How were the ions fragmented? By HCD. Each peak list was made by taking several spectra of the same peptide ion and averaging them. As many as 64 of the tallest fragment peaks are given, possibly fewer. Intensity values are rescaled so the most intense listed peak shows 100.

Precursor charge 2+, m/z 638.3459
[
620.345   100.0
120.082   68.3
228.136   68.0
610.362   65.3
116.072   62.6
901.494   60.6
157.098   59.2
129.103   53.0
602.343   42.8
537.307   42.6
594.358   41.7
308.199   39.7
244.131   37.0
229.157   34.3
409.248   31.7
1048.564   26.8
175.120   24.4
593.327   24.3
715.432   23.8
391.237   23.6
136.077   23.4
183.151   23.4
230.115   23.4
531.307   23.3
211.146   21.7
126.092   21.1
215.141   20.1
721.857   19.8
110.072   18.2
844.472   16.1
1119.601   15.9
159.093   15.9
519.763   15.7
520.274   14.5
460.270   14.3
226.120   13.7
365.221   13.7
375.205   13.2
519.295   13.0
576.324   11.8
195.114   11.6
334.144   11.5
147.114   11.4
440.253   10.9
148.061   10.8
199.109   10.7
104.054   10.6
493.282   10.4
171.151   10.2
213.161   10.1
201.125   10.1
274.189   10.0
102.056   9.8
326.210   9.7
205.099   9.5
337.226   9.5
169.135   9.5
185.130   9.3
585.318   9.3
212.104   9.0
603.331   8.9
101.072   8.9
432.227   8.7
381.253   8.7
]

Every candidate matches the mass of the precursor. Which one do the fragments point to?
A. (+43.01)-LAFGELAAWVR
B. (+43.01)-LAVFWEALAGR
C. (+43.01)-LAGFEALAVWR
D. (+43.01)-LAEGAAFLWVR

Best fit: A

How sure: high
Assigned peaks: F immonium (120.082), b2 (228.136), y8 (901.494), b1 (157.098), a1 (129.103), y5 (602.343), y9 (1048.564), y1 (175.120), y6 (715.432), y4 (531.307), y7 (844.472), y10 (1119.601), W immonium (159.093), y3 (460.270), b3 (375.205), internal-FGE (334.144), y2 (274.189), E immonium (102.056), y5-NH3 (585.318), b4 (432.227)